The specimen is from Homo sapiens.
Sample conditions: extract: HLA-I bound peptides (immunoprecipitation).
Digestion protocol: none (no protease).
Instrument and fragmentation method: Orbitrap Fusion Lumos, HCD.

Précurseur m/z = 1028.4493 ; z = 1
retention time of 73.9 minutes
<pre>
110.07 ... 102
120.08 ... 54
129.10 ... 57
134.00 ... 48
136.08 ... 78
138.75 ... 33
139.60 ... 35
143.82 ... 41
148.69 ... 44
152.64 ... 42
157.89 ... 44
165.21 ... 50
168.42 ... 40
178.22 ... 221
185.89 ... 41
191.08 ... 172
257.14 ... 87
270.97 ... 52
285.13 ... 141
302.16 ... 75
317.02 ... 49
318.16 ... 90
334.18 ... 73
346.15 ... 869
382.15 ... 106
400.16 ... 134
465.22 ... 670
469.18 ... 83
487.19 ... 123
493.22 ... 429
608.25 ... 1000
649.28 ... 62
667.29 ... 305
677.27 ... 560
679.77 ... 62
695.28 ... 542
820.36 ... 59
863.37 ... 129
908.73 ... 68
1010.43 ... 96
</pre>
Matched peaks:
imm. H 110.07
imm. F 120.08
internal HF-CO 257.14
internal HF 285.13
a3 318.16
y3 334.18
b3 346.15
internal HFD 400.16
a4 465.22
internal HFDS 487.19
b4 493.22
b5 608.25
a6 667.29
b6-H2O 677.27
b6 695.28
y7 820.36
b8 863.37
prec-H2O 1010.43
Candidate: (pyro)-QPHFDSPAF
P(correct): 99%
PTMs: cyclisation to pyroglutamate on the N-terminus; Molecular formula: C49H61N11O14; Monoisotopic mass: 1027.4399 Da; Precursor error: +2.0 ppm; Bonds covered: 6 of 8; Species: Homo sapiens; Precursor neutral mass: 1027.442 Da; Residues whose order the peaks leave open: Q1-P2, P7-A8